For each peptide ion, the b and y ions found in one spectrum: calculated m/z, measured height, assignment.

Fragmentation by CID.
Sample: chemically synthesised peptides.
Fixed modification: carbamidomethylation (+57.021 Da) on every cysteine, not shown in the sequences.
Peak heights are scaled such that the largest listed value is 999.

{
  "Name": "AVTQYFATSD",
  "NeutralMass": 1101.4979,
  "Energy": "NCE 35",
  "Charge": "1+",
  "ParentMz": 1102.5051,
  "ions": [[1031.468, 33, "y9"], [969.468, 944, "b9"], [932.400, 241, "y8"], [882.436, 999, "b8"], [831.352, 99, "y7"], [781.388, 845, "b7"], [710.351, 373, "b6"], [703.293, 99, "y6"], [563.282, 252, "b5"], [540.230, 66, "y5"], [393.162, 55, "y4"], [322.124, 11, "y3"]]
}

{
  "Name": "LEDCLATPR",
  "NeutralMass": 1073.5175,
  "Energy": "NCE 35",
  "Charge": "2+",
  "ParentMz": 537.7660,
  "ions": [[961.441, 110, "y8"], [900.413, 20, "b8"], [832.398, 999, "y7"], [803.360, 260, "b7"], [717.371, 160, "y6"], [702.313, 490, "b6"], [631.276, 220, "b5"], [557.341, 140, "y5"], [518.192, 100, "b4"], [481.224, 310, "y8++"], [444.257, 420, "y4"], [416.703, 50, "y7++"], [373.219, 769, "y3"], [359.189, 20, "y6++"], [358.161, 80, "b3"], [272.172, 460, "y2"], [243.134, 230, "b2"], [175.119, 40, "y1"]]
}

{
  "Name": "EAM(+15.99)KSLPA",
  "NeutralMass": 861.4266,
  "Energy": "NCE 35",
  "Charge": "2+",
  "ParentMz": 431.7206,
  "ions": [[676.333, 178, "b6"], [662.354, 36, "y6"], [515.319, 71, "y5"], [387.224, 71, "y4"], [331.681, 24, "y6++"], [300.192, 36, "y3"], [187.108, 999, "y2"]]
}

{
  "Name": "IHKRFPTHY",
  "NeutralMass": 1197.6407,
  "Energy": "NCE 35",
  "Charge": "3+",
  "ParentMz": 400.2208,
  "ions": [[664.309, 20, "y5"], [543.286, 539, "y8++"], [535.346, 100, "b4"], [517.241, 70, "y4"], [509.291, 559, "b8++"], [474.756, 999, "y7++"], [440.761, 50, "b7++"], [420.188, 20, "y3"], [410.709, 40, "y6++"], [390.237, 20, "b6++"], [379.245, 160, "b3"], [341.711, 60, "b5++"], [332.658, 20, "y5++"], [319.140, 50, "y2"], [268.177, 30, "b4++"], [259.124, 10, "y4++"], [251.150, 180, "b2"], [182.081, 170, "y1"]]
}

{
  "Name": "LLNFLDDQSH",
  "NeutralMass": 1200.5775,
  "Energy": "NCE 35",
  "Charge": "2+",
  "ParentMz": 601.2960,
  "ions": [[1046.515, 91, "b9"], [975.417, 999, "y8"], [959.483, 61, "b8"], [861.374, 515, "y7"], [831.425, 121, "b7"], [716.398, 212, "b6"], [714.305, 908, "y6"], [544.754, 272, "y9++"], [488.287, 878, "b4"], [486.194, 394, "y4"], [431.190, 30, "y7++"], [371.167, 151, "y3"], [357.656, 91, "y6++"], [341.218, 272, "b3"], [243.109, 151, "y2"], [227.175, 212, "b2"]]
}

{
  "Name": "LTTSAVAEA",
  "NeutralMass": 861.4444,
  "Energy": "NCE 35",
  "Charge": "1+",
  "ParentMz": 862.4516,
  "ions": [[773.404, 999, "b8"], [648.320, 73, "y7"], [644.361, 426, "b7"], [573.324, 402, "b6"], [547.272, 37, "y6"], [474.256, 85, "b5"], [460.240, 73, "y5"], [389.203, 24, "y4"]]
}

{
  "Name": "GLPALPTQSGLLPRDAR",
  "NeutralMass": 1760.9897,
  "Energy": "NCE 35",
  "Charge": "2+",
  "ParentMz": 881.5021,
  "ions": [[1587.885, 70, "b16"], [1516.848, 999, "b15"], [1423.802, 10, "y13"], [1401.821, 40, "b14"], [1310.718, 170, "y12"], [1213.665, 20, "y11"], [1148.667, 30, "b12"], [1112.617, 10, "y10"], [1035.583, 30, "b11"], [984.559, 30, "y9"], [897.526, 20, "y8"], [865.478, 70, "b9"], [840.505, 50, "y7"], [796.449, 440, "y15++"], [794.446, 20, "b16++"], [778.446, 40, "b8"], [758.928, 10, "b15++"], [747.923, 20, "y14++"], [727.421, 30, "y6"], [712.404, 40, "y13++"], [701.414, 20, "b14++"], [655.862, 130, "y12++"], [650.387, 20, "b7"], [614.337, 80, "y5"], [556.812, 20, "y10++"], [549.340, 20, "b6"], [452.287, 60, "b5"], [449.267, 10, "y8++"], [361.183, 20, "y3"], [339.203, 40, "b4"], [246.156, 40, "y2"]]
}

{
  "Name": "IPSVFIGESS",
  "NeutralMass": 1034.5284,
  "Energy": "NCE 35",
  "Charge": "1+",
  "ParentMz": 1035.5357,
  "ions": [[930.493, 440, "b9"], [922.452, 280, "y9"], [843.461, 999, "b8"], [825.399, 350, "y8"], [738.367, 120, "y7"], [714.419, 220, "b7"], [657.397, 579, "b6"], [639.298, 619, "y6"], [544.313, 480, "b5"], [492.230, 110, "y5"], [397.245, 50, "b4"], [379.146, 20, "y4"]]
}

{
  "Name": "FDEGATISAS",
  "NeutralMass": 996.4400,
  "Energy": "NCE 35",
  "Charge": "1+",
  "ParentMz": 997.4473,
  "ions": [[892.405, 771, "b9"], [821.368, 300, "b8"], [735.352, 128, "y8"], [734.336, 999, "b7"], [621.251, 143, "b6"], [606.309, 29, "y7"], [520.204, 43, "b5"], [478.251, 43, "y5"]]
}